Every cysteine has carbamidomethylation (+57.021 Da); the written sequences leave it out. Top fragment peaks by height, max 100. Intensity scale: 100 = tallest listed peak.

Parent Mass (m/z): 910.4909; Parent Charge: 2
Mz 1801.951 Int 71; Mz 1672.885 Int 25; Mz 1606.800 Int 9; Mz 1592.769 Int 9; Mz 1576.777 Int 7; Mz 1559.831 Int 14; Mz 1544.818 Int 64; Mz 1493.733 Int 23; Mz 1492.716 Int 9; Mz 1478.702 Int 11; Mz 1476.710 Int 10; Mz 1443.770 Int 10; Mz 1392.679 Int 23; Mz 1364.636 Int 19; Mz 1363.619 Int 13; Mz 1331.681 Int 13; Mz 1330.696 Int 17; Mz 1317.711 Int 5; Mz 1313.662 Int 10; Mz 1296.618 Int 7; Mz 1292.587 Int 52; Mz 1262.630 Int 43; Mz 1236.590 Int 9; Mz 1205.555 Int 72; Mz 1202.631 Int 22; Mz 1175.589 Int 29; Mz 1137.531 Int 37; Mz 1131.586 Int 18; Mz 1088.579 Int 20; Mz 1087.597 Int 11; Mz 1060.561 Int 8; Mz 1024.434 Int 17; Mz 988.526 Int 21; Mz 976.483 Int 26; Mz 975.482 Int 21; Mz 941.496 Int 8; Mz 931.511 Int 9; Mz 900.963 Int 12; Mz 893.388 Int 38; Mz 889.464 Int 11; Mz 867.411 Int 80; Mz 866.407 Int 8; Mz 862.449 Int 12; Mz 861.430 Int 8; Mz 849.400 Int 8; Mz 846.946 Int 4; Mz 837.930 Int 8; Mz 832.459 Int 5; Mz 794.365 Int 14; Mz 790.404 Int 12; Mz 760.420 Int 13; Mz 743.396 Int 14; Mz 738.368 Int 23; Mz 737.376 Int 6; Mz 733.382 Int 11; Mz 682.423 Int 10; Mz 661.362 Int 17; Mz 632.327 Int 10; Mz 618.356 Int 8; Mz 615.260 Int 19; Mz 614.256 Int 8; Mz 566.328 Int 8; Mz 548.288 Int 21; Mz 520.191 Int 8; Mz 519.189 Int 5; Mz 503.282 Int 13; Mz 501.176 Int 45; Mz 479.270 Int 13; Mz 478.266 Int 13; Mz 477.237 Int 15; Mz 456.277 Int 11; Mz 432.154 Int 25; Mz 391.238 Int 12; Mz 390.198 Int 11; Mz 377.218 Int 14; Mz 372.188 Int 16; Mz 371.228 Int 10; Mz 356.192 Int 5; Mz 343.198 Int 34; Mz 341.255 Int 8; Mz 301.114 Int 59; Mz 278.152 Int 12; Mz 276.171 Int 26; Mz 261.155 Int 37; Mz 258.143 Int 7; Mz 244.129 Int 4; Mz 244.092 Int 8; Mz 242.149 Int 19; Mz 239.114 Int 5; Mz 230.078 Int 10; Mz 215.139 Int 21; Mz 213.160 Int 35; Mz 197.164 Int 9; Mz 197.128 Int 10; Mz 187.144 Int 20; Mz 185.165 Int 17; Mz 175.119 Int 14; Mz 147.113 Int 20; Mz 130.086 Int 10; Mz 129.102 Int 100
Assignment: FKTLQDVVEKEIENK
ID confidence: 99%
Formula: C81H134N20O27 | Calculated monoisotopic mass: 1818.9727 Da | Error: -3.0 ppm | Bonds covered: 14 of 14 | Organism: Nematostella vectensis | Observed mass: 1818.967 Da
Peak identities: [(129.102, "y1-H2O"), (130.086, "y1-NH3"), (147.113, "y1"), (244.129, "y2-NH3"), (261.155, "y2"), (276.171, "b2"), (343.198, "TLQ internal"), (371.228, "KEI internal"), (372.188, "y3-H2O"), (377.218, "b3"), (390.198, "y3"), (503.282, "y4"), (618.356, "b5"), (632.327, "y5"), (733.382, "b6"), (743.396, "y6-NH3"), (760.420, "y6"), (832.459, "b7"), (889.464, "y7"), (931.511, "b8"), (988.526, "y8"), (1060.561, "b9"), (1087.597, "y9"), (1202.631, "y10"), (1313.662, "y11-NH3"), (1317.711, "b11"), (1330.696, "y11"), (1443.770, "y12"), (1544.818, "y13"), (1559.831, "b13"), (1672.885, "y14")]

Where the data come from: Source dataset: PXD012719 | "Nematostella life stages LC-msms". Taxonomy: Nematostella vectensis. Cleaved with trypsin. Recorded on Q Exactive. Peaks come from MaxQuant's processed lists, in which most multiply charged fragments are given as 1+.